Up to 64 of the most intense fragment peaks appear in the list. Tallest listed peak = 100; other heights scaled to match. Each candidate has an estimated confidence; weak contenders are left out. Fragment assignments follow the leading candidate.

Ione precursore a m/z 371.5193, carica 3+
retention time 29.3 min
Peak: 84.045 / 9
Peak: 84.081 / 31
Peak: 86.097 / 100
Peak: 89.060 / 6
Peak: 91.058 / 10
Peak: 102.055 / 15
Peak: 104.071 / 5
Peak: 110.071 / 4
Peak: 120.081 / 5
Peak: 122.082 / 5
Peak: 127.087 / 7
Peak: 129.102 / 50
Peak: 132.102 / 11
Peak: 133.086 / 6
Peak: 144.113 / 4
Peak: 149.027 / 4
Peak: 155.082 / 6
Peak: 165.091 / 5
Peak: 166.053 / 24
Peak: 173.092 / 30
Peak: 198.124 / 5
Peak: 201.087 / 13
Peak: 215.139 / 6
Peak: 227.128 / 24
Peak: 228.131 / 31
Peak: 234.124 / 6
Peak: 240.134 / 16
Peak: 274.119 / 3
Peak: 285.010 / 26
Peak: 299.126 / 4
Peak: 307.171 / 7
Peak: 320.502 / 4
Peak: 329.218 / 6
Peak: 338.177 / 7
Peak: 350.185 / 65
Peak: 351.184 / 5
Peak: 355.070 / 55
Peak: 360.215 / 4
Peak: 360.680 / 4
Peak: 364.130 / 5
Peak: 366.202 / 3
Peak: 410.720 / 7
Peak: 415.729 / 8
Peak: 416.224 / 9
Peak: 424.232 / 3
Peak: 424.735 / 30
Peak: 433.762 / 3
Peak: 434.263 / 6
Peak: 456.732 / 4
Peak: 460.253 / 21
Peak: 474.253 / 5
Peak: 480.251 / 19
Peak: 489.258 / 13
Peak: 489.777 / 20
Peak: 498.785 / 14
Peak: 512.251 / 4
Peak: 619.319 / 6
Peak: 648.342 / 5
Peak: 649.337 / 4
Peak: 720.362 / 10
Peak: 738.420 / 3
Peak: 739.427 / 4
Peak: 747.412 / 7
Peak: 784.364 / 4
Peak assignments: 166.05 y1 +M(+15.99), 784.36 y6, 456.73 y7^2 +K, 201.09 b2 +AE, 351.18 b6^2, 474.25 b8^2 +FV, 619.32 y5-CH4SO, 424.74 y7-CH4SO^2, 512.25 y8-H2O^2, 173.09 a2, 350.19 parent-CH4SO^3, 84.05 immonium E-H2O, 84.08 immonium K-NH3, 102.06 immonium E, 120.08 immonium F
Candidate peptides:
  AEKTDRFVM(+15.99) (90%)
Mods: oxidation on M9; Elemental formula: C47H77N13O16S; Precursor error: +2.6 ppm; Backbone bonds with an ion: 4 of 8; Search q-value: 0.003; Source protein: Transferrin receptor protein 1 (TFRC, P02786); Position in protein: 663-671; Organism: Homo sapiens; Observed mass: 1111.536 Da; Order taken from the database: A1-E2, T4-R6, F7-V8

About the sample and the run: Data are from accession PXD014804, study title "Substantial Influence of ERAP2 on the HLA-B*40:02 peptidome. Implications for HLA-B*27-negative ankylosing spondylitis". Sampled organism(s): Homo sapiens. Conditions of this sample: strain: HMy2.C1R transfected with HLA-B*40:02; material: B lymphoblastoid cells; extract: HLA class I-bound peptides (W6/32 immunoaffinity, acid elution). There was no protease digestion in this experiment. The measurements used Q Exactive as the mass spectrometer and HCD for fragmentation.